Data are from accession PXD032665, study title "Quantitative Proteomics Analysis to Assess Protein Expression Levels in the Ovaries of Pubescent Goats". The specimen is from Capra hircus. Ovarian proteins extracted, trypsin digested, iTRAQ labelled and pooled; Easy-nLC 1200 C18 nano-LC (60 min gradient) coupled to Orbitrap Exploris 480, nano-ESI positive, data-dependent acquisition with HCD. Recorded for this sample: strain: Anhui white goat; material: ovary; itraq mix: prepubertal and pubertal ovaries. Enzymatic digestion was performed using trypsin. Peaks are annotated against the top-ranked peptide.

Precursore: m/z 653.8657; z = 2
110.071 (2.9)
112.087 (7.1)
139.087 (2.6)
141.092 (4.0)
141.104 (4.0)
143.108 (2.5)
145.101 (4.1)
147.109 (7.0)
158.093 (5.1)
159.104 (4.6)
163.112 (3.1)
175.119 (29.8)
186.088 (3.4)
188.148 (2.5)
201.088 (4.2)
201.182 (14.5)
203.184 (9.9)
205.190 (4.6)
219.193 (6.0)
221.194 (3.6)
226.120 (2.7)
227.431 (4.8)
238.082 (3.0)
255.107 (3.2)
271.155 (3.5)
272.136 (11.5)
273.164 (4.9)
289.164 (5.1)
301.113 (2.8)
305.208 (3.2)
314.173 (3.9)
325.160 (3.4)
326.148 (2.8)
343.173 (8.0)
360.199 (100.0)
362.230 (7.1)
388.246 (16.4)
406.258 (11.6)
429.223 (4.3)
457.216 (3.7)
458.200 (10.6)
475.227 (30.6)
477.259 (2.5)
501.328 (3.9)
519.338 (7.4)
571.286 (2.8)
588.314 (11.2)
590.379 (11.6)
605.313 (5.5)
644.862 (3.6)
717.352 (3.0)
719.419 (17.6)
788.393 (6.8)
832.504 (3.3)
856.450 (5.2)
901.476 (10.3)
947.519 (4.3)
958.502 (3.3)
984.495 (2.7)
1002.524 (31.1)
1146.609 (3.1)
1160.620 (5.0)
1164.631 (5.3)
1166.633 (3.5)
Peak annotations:
175.119	y1
289.164	y2
360.199	y3
475.227	y4
588.314	y5
717.352	y6
788.393	y7
901.476	y8
406.258	b1
519.338	b2
590.379	b3
719.419	b4
832.504	b5
947.519	b6
158.093	y1-NH3
272.136	y2-NH3
343.173	y3-NH3
457.216	y4-H2O
458.200	y4-NH3
571.286	y5-NH3
501.328	b2-H2O
644.862	parent-H2O++
186.088	int AN
201.088	int AE
301.113	int N[+0.9840]AN
314.173	int LAE
112.087	imm. R-NH3
Match: [+304.2054]-TLAEIN[+0.9840]ANR, firm
Mods: an iTRAQ 8-plex tag on the N-terminus and deamidation on N6
Formula: C48[13C]7H95N16[15N]O19
Precursor mass error: -2.1 ppm
Explained intensity: 61%
Bond coverage: 8 of 8
Order not shown by the fragments: none